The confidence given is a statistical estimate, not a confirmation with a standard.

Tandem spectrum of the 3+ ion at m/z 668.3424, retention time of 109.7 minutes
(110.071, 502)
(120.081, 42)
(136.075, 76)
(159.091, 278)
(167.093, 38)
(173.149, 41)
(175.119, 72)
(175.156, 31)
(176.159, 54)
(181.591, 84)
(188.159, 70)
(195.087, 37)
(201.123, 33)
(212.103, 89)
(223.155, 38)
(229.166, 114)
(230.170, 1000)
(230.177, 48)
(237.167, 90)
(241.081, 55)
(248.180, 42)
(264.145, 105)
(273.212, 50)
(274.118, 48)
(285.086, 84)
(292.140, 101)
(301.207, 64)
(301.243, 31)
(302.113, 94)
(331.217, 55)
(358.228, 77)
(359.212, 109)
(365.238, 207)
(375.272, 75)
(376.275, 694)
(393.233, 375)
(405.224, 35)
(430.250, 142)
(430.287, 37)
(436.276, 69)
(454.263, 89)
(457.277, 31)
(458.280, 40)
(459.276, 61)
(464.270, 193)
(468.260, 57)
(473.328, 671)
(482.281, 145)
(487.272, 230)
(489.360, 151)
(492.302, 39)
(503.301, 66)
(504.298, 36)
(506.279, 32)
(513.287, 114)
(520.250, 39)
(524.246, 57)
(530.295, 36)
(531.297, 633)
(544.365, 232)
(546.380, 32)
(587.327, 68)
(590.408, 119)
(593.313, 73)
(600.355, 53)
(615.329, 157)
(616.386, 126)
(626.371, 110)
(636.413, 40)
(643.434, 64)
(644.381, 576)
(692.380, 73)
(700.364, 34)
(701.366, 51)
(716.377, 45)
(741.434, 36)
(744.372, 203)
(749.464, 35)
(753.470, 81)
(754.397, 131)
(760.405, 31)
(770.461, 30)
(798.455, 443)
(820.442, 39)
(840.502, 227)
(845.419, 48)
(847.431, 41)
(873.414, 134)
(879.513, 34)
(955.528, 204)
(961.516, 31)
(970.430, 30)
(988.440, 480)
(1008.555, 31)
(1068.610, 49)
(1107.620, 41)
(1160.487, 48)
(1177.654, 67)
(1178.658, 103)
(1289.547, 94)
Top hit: [+229.1629]-AGEQEEDWDAVAPK[+229.1629], 99%
Modifications: a TMT 6/10/11-plex tag on the N-terminus and a TMT 6/10/11-plex tag on K14 | Chemical formula: C82[13C]8H137N19[15N]2O30 | Theoretical neutral mass: 2002.0049 Da | Mass error: +0.2 ppm | Observed mass: 2002.005 Da
Annotated peaks: 159.091 [imm W] | 230.170 [intact tag] | 237.167 [y2++] | 273.212 [a1] | 301.207 [b1] | 358.228 [b2] | 376.275 [y1] | 459.276 [a3] | 473.328 [y2] | 487.272 [b3] | 544.365 [y3] | 615.329 [b4] | 643.434 [y4] | 716.377 [a5] | 744.372 [b5] | 845.419 [a6] | 873.414 [b6] | 970.430 [b7-H2O] | 988.440 [b7] | 1289.547 [b9]
Likely co-fragmented peptide: [+229.1629]-VEENFLK[+229.1629] [z=2] - 458.280 [b2] | 489.360 [y2] | 587.327 [b3] | 701.366 [b4] | 879.513 [y5] | 961.516 [b6] | 1008.555 [y6]

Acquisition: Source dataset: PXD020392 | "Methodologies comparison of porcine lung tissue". The sample is from Sus scrofa domesticus. Conditions of this sample: material: lung tissue; tmt mix: control and hydrogen sulfide inhalation lung samples; fraction: fraction 4. Peptides were produced with trypsin as the protease. These are HCD spectra acquired on Orbitrap Fusion Lumos.